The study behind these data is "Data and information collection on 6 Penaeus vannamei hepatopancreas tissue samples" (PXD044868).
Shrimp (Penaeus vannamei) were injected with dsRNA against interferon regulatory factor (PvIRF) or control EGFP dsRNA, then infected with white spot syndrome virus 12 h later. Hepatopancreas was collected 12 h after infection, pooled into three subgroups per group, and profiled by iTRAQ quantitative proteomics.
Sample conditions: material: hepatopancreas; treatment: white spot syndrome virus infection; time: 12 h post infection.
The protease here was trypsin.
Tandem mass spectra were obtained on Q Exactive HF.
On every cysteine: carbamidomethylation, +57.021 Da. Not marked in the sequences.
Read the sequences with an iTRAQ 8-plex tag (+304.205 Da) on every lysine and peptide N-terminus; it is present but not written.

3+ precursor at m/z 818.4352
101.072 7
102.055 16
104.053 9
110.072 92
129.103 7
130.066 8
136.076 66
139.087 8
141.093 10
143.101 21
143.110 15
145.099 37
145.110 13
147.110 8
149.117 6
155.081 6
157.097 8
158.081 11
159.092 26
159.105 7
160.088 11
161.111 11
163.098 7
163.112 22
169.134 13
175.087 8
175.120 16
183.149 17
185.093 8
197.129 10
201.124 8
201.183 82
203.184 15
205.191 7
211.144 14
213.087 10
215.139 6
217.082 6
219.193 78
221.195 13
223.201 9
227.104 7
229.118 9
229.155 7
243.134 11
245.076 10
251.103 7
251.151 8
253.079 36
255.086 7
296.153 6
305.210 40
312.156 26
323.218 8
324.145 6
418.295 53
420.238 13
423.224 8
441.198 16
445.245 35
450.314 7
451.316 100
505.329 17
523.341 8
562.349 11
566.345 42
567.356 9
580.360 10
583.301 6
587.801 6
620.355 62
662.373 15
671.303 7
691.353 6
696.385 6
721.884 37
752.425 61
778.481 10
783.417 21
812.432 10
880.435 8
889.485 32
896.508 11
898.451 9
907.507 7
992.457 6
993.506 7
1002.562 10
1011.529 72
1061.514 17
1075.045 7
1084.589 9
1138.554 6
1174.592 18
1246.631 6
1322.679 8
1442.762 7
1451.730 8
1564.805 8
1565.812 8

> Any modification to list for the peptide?
Yes, list deamidation on N3.

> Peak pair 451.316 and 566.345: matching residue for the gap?
The residue matching the gap of 115.029 is aspartate (D), residue mass 115.027.

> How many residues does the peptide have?
The peptide is 15 residues long.

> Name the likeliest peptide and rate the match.
LSN[Deamidated]YLDPVDELHWDK
Match confidence: 0.99

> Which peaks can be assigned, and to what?
imm(E): 102.055
imm(H): 110.072
imm(Y): 136.076
imm(W): 159.092
int. PV-CO: 169.134
int. DP-CO: 185.093
int. PV: 197.129
int. LD-CO: 201.124
int. DP: 213.087
int. EL-CO: 215.139
int. DE-CO: 217.082
int. LD: 229.118
int. EL: 243.134
int. DE: 245.076
int. LH: 251.151
int. HW-CO: 296.153
int. DPV: 312.156
int. HW: 324.145
b1: 418.295
int. PVDE: 441.198
y4(2+): 445.245
y1: 451.316
b2: 505.329
y2: 566.345
b3: 620.355
y9(2+): 721.884
y3: 752.425
b4: 783.417
prec-H2O(3+): 812.432
y4: 889.485
b5: 896.508
y5: 1002.562
b6: 1011.529
y7: 1246.631
b9: 1322.679
y9: 1442.762
b10: 1451.730
b11: 1564.805
b11 13C: 1565.812

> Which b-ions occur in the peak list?
b1, b2, b3, b4, b5, b6, b9, b10 and b11.

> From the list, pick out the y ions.
y1, y2, y3, y4, y5, y7 and y9.

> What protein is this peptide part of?
Hemocyanin (C7M84_018729, A0A3R7PEN2), residues 253 to 267.

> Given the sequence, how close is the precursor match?
Calc. m/z 818.4318, error +4.2 ppm.